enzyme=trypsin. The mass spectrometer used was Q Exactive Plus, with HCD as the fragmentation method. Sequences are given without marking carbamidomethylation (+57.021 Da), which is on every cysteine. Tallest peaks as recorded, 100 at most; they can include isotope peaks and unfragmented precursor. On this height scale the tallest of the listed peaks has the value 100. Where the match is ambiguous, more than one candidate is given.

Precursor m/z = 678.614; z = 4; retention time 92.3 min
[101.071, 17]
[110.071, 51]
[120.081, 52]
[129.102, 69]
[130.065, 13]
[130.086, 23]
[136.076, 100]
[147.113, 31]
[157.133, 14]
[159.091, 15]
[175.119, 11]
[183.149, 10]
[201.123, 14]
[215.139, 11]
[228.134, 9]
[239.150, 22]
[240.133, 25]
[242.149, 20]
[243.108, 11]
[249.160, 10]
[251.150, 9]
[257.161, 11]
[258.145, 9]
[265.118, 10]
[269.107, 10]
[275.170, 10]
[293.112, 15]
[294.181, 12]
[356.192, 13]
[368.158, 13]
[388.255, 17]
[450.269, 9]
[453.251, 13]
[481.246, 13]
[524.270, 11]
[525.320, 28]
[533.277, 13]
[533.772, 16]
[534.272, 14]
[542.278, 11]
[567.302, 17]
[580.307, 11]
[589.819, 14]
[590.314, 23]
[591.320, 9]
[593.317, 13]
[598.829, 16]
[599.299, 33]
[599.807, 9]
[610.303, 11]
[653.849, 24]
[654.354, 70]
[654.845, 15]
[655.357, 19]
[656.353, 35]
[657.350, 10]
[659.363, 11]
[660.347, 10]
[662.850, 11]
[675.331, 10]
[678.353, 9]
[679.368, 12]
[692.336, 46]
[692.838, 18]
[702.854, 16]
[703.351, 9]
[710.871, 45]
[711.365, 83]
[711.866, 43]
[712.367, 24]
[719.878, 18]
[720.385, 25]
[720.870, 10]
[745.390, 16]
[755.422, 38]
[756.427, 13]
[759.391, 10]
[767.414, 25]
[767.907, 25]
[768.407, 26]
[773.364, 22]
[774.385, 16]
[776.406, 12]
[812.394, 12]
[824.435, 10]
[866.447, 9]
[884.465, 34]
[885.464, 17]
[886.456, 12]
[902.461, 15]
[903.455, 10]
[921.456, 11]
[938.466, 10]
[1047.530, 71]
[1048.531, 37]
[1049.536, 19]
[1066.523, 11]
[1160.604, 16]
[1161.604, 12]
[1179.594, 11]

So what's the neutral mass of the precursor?
M = (m/z − 1.00728) × 4 = 2710.427 Da.

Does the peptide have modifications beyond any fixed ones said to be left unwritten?
No modifications to list.

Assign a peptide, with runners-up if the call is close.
{"QKVDAYHLQLQNLLYEVMHLQK": 0.99}

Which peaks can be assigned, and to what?
Imm-Y = 136.08, b12-17^2 = 711.37, y8 = 1047.53, y1-18 = 129.10, b2-18^2 = 120.08, Imm-H = 110.07, b12-18^2 = 710.87, b12-17^2 13C = 711.87, y6 = 755.42, y8 13C = 1048.53, y5 = 656.35, y7 = 884.47, y1 = 147.11, y4 = 525.32, b13-17^2 13C = 768.41, b12^2 13C = 720.39, b13-17^2 = 767.91, b2-17 = 240.13, b13-18^2 = 767.41, b11-18^2 = 653.85, b12-17^2 13C2 = 712.37, b10-17^2 = 590.31, y1-17 = 130.09, b2-18 = 239.15, internal-LQ = 242.15, y8 13C2 = 1049.54, b12^2 = 719.88, y3 = 388.26, a1 = 101.07, y7 13C = 885.46, b9-17^2 = 533.77, y9 = 1160.60, b10^2 = 598.83, internal-YE = 293.11, b10-18^2 = 589.82, b9-17^2 13C = 534.27, internal-LQN = 356.19, y6 13C = 756.43, b4-18 = 453.25, b9-18^2 = 533.28, b13^2 = 776.41, y9 13C = 1161.60, b2 = 257.16, b10-17 = 1179.59, b9-17 = 1066.52, b11^2 = 662.85, internal-QN = 243.11, b9^2 = 542.28, y8^2 = 524.27, b8-17 = 938.47, y2 = 275.17, internal-MH = 269.11, b14-17^2 = 824.44, internal-YE-28 = 265.12, internal-NL = 228.13, internal-HL = 251.15, y7-18 = 866.45, y2-17 = 258.15